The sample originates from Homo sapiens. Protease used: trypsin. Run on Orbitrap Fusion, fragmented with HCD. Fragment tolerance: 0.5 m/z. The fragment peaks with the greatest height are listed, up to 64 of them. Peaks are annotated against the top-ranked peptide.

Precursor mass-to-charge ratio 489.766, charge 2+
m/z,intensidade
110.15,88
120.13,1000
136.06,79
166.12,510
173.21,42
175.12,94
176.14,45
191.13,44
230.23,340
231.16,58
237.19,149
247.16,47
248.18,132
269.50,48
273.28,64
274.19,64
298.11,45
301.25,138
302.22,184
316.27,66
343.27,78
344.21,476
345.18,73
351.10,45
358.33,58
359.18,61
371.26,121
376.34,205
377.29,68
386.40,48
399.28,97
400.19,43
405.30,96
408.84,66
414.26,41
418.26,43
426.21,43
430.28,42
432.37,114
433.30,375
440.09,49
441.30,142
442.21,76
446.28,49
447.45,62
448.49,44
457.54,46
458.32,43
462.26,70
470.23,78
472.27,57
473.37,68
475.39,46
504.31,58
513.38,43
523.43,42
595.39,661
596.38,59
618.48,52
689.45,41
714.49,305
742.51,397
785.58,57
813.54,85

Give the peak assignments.
120.13 -> immonium F | 166.12 -> y1 | 237.19 -> y2 | 316.27 -> a1 | 344.21 -> b1 | 441.30 -> y4 or b2 | 595.39 -> b4 | 596.38 -> b4 M+1 | 742.51 -> b5 | 813.54 -> b6

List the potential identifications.
1. [TMT6plex]-NPPGFAF (prob. 95%)

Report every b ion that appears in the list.
b1, b4, b5 and b6.

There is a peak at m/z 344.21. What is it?
The peak at m/z 344.21 is the ion b1, which here means the first residue (N), charge 1+.

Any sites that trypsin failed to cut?
No.